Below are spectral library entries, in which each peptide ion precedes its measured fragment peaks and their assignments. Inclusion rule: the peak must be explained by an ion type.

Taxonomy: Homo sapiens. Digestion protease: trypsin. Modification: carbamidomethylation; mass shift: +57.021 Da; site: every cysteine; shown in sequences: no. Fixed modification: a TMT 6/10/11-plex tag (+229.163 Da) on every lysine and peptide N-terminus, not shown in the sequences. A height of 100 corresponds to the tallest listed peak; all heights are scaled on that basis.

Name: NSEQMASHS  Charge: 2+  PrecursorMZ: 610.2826
- Masse 104.053, Int. 14 (imm. M)
- Masse 110.072, Int. 100 (imm. H)
- Masse 225.098, Int. 37 (y2-H2O)
- Masse 230.171, Int. 10 (intact tag)
- Masse 243.109, Int. 22 (y2)
- Masse 312.130, Int. 6 (y3-H2O)
- Masse 330.141, Int. 6 (y3)
- Masse 344.213, Int. 7 (b1)
- Masse 403.254, Int. 2 (a2)
- Masse 413.239, Int. 2 (b2-H2O)
- Masse 431.246, Int. 5 (b2)
- Masse 532.221, Int. 1 (y5)
- Masse 532.295, Int. 2 (a3)
- Masse 560.291, Int. 19 (b3)
- Masse 660.353, Int. 8 (a4)
- Masse 688.347, Int. 48 (b4)
- Masse 791.396, Int. 9 (a5)
- Masse 819.386, Int. 27 (b5)
- Masse 862.433, Int. 5 (a6)
- Masse 890.423, Int. 18 (b6)
- Masse 949.460, Int. 4 (a7)
- Masse 959.436, Int. 6 (b7-H2O)
- Masse 977.455, Int. 14 (b7)
Posterior probability: 0.99

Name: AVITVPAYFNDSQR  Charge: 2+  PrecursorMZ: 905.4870
- Masse 175.119, Int. 27 (y1)
- Masse 230.170, Int. 67 (intact tag)
- Masse 301.207, Int. 100 (b1)
- Masse 390.210, Int. 77 (y3)
- Masse 400.277, Int. 93 (b2)
- Masse 513.358, Int. 72 (b3)
- Masse 596.394, Int. 21 (b4-H2O)
- Masse 614.408, Int. 87 (b4)
- Masse 713.483, Int. 22 (b5)
- Masse 1097.503, Int. 84 (y9)
Posterior probability: 0.99

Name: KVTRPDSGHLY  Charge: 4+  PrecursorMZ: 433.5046
- Masse 110.072, Int. 100 (imm. H)
- Masse 136.076, Int. 28 (imm. Y)
- Masse 182.081, Int. 13 (y1)
- Masse 230.170, Int. 26 (intact tag)
- Masse 294.218, Int. 5 (b1(2+))
- Masse 295.166, Int. 3 (y2)
- Masse 343.753, Int. 3 (b2(2+))
- Masse 479.622, Int. 3 (b9(3+))
- Masse 578.363, Int. 7 (b6(2+))
- Masse 621.880, Int. 5 (b7(2+))
- Masse 926.618, Int. 7 (b4-NH3)
- Masse 1138.704, Int. 8 (b6-NH3)
- Masse 1155.724, Int. 15 (b6)
- Masse 1271.784, Int. 9 (a8)
- Masse 1281.761, Int. 3 (b8-H2O)
- Masse 1299.778, Int. 26 (b8)
Posterior probability: 0.99

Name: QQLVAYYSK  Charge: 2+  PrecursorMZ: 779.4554
- Masse 230.170, Int. 100 (intact tag)
- Masse 330.235, Int. 11 (a1)
- Masse 358.229, Int. 40 (b1)
- Masse 376.276, Int. 21 (y1)
- Masse 463.307, Int. 13 (y2)
- Masse 486.287, Int. 65 (b2)
- Masse 599.373, Int. 40 (b3)
- Masse 626.372, Int. 18 (y3)
- Masse 698.439, Int. 46 (b4)
- Masse 769.481, Int. 18 (b5)
- Masse 789.445, Int. 11 (y4)
- Masse 860.469, Int. 37 (y5)
- Masse 959.541, Int. 14 (y6)
Posterior probability: 0.99